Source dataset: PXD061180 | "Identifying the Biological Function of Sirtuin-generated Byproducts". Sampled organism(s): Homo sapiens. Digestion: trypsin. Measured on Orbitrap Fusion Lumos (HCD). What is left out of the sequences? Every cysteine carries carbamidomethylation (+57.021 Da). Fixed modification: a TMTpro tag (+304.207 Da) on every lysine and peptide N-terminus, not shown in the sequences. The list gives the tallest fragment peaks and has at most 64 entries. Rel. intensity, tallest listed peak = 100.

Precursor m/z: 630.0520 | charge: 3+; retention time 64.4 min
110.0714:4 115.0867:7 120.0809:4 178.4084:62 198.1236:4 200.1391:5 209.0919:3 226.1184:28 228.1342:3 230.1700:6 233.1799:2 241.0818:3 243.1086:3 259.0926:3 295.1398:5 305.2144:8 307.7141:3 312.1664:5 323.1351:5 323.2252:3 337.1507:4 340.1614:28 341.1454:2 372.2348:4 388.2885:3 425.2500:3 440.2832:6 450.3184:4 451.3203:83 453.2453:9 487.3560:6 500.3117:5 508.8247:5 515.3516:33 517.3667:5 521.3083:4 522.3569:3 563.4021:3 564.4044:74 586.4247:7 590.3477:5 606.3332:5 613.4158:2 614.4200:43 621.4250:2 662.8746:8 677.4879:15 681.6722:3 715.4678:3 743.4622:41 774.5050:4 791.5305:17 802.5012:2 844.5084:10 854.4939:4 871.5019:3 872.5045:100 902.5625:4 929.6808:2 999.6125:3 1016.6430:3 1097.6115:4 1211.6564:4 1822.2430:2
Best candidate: PLVEEPQNLIK, 99%
PTMs: only the fixed ones
Monoisotopic mass: 1887.1326 Da
Precursor error: +0.8 ppm
Matched intensity: 75%
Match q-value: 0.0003
Protein: Albumin (ALB, P02768)
Protein's organism: Homo sapiens
Order not shown by the fragments: P1-L2, P6-Q7
Assignments:
198.12  PQ-CO internal
200.14  NL-CO internal
226.12  PQ internal
228.13  NL internal
241.08  EE-H2O internal
243.11  QN internal
259.09  EE internal
305.21  tag ion
340.16  PQN internal
451.32  y1
453.25  PQNL internal
487.36  a2
500.31  y6-NH3++
508.82  y6++
515.35  b2
564.40  y2
586.42  a3
614.42  b3
677.49  y3
715.47  a4
743.46  b4
774.51  y4-NH3
791.53  y4
844.51  a5
854.49  b5-H2O
872.50  b5
902.56  y5-NH3
999.61  y6-NH3
1016.64  y6
1097.61  b7
1211.66  b8